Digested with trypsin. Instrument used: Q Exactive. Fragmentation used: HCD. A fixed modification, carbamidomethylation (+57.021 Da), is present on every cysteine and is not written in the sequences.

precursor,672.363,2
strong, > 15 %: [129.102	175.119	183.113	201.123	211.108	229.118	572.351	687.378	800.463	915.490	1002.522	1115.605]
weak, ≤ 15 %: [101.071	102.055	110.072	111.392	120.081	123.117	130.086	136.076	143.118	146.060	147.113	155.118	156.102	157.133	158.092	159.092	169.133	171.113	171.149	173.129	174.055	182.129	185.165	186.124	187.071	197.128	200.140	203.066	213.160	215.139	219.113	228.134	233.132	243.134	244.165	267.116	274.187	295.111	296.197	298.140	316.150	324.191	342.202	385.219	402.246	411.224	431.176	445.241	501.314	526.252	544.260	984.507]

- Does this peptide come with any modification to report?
  No modification to report.

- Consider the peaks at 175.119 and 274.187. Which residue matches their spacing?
  A difference of 99.068 is observed; it matches valine (V), residue mass 99.068.

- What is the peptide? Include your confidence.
  EVISDLDAVQVR
Est. probability: 99%

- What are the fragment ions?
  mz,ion
101.071,imm(Q)
102.055,a1
143.118,int. AV-28
158.092,y1-17
171.113,int. AV
175.119,y1
185.165,int. VI-28
187.071,int. DA
200.140,int. VQ-28
201.123,a2
203.066,int. SD
211.108,b2-18
213.160,int. VI
228.134,int. VQ
229.118,b2
274.187,y2
298.140,int. ISD-18
316.150,int. ISD
324.191,b3-18
342.202,b3
385.219,y3-17
402.246,y3
411.224,b4-18
431.176,int. SDLD
501.314,y4
526.252,b5-18
544.260,b5
572.351,y5
687.378,y6
800.463,y7
915.490,y8
984.507,y9-18
1002.522,y9
1115.605,y10